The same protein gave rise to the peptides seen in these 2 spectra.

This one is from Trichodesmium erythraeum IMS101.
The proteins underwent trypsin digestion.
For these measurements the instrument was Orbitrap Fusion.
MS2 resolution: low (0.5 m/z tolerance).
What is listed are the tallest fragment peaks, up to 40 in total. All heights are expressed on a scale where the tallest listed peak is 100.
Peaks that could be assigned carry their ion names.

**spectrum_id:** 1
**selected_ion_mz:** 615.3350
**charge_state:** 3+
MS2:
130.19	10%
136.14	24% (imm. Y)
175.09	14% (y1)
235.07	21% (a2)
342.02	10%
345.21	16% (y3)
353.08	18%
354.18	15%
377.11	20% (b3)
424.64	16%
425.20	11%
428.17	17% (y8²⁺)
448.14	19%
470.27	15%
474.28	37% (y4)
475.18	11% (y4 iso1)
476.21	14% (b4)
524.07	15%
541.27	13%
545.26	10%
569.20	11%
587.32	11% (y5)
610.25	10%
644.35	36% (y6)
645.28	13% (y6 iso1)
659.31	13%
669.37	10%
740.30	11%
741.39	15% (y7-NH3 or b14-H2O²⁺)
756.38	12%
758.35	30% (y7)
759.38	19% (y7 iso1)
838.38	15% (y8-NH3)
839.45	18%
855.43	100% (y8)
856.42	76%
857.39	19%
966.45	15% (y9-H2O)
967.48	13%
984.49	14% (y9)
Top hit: VYNVASLIEPNGIEVAR
Confidence: 0.99

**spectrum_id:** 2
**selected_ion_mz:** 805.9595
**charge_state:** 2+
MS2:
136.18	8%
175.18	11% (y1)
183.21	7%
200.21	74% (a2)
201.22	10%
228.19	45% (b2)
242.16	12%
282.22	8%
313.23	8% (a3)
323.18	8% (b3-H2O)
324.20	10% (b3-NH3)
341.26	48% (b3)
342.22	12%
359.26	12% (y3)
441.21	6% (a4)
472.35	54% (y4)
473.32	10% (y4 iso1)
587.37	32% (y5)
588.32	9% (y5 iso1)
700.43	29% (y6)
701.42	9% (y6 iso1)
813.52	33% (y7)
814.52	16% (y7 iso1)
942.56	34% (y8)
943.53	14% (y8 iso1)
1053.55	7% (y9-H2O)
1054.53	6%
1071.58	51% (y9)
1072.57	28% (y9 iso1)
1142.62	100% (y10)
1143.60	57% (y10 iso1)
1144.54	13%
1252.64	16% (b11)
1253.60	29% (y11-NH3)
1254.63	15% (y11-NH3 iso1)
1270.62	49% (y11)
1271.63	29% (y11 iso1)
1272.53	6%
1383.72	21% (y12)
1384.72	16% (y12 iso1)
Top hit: NLLQAEELIDLAIR
Confidence: 0.99

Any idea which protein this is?
Nitrilase/cyanide hydratase and apolipoprotein N-acyltransferase (Tery_1632, Q115B6).

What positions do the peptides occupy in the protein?
NLLQAEELIDLAIR (20-33), VYNVASLIEPNGIEVAR (94-110).

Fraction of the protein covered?
The coverage comes to 31 of 271 residues, or 11%.